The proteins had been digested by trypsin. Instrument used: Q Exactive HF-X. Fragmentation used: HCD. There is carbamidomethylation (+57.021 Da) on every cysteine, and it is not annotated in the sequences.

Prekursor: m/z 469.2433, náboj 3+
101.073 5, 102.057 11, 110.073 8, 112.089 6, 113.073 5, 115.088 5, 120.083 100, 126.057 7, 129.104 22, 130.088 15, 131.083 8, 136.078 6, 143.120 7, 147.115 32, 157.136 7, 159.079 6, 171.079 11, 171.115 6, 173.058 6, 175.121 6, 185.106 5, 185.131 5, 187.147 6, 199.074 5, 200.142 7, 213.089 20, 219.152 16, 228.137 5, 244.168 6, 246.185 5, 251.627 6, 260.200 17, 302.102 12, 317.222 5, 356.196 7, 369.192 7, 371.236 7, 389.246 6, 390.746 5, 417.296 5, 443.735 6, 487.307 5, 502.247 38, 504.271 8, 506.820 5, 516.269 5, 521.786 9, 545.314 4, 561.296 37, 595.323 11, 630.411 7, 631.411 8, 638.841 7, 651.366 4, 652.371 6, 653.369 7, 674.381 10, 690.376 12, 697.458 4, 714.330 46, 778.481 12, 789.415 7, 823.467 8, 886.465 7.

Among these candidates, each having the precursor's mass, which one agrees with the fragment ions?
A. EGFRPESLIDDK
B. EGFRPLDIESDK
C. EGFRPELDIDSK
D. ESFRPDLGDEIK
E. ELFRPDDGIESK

D - ESFRPDLGDEIK.

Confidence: 0.99
Fragment assignments: 120.083 F immonium | 714.330 b6-H2O | 502.247 b4-H2O | 561.296 y5 | 147.115 y1 | 129.104 y1-H2O | 213.089 internal PD | 260.200 y2 | 130.088 y1-NH3 | 302.102 internal GDE | 595.323 y10++ | 102.057 a1 | 674.381 y6 | 521.786 y9++ | 504.271 y4 | 143.120 internal LG-CO | 371.236 y3-H2O | 369.192 internal RPD | 638.841 y11++ | 789.415 y7 | 886.465 y8 | 389.246 y3 | 112.089 R-NH3 immonium | 173.058 internal GD | 251.627 b4-H2O++ | 171.115 internal LG | 443.735 y8++ | 199.074 b2-H2O